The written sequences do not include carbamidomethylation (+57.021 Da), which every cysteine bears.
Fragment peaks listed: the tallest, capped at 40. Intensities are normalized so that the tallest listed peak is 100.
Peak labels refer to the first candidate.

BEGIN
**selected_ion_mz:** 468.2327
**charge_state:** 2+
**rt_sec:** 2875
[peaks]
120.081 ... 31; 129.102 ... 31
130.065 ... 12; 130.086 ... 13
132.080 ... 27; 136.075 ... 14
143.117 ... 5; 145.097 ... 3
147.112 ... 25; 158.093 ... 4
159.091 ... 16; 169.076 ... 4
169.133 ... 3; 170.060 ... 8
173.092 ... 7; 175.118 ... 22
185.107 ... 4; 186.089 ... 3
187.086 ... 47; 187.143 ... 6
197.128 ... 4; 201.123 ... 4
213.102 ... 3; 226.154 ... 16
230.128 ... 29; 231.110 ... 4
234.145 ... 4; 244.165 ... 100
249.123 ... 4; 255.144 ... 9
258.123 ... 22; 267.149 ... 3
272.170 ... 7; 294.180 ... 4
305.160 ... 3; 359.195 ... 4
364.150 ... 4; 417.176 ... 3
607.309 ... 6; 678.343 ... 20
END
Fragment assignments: imm. F (120.081), y1-H2O+ (129.102), y1-NH3+ (130.086), internal-AT-CO (145.097), y1+ (147.112), imm. W (159.091), internal-AT (173.092), y2-H2O+ (226.154), a2+ (230.128), internal-TF-H2O (231.110), y2+ (244.165), internal-TF (249.123), b2+ (258.123), y3+ (359.195), internal-TFD (364.150), y5+ (607.309), y6+ (678.343)
Best candidate: AWATFDPK [0.99]
PTMs: none
Formula: C45H62N10O12
Precursor mass error: -4.3 ppm
Cleavages seen: 5 of 7
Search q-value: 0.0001
Protein: CST complex subunit CTC1 (Ctc1, Q5SUQ9)
Protein positions: 561-568
Organism: Mus musculus
Neutral mass: 934.451 Da

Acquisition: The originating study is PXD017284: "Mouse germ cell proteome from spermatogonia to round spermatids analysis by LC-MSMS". The analysed material came from Mus musculus. Sample conditions: material: male germ cells; fraction: fraction 3. Proteins were subjected to digestion with trypsin. Instrument used: Q Exactive HF. Fragmentation used: HCD.